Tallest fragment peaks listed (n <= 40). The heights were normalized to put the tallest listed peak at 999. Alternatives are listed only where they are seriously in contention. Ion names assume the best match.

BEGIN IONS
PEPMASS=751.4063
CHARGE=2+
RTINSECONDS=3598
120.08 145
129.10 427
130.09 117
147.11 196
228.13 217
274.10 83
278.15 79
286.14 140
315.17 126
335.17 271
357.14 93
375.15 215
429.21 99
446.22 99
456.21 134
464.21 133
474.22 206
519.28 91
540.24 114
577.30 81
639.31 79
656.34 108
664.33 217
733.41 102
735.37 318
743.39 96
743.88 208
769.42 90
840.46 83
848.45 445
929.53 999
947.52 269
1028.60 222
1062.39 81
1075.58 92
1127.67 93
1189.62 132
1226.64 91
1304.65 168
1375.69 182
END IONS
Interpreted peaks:
  147.11 y1 +K
  519.28 y5
  733.41 y7 +TL
  929.53 y9 +PV
  1028.60 y10 +V
  1127.67 y11 +V
  375.15 b4
  474.22 b5 +V
  129.10 y1-H2O
  130.09 y1-NH3
  357.14 b4-H2O
  456.21 b5-H2O
  446.22 a5
  274.10 internal SGE
  286.14 internal GEV
Peptide call: TSGEVVPVTLSE(+14.02)AAK
Confidence: doubtful, 35%
Close rivals: anything else - leaning, 65%

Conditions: Source species: Segatella baroniae B14. Peptides were generated by digestion with trypsin. Acquisition details: instrument Q Exactive HF, fragmentation HCD.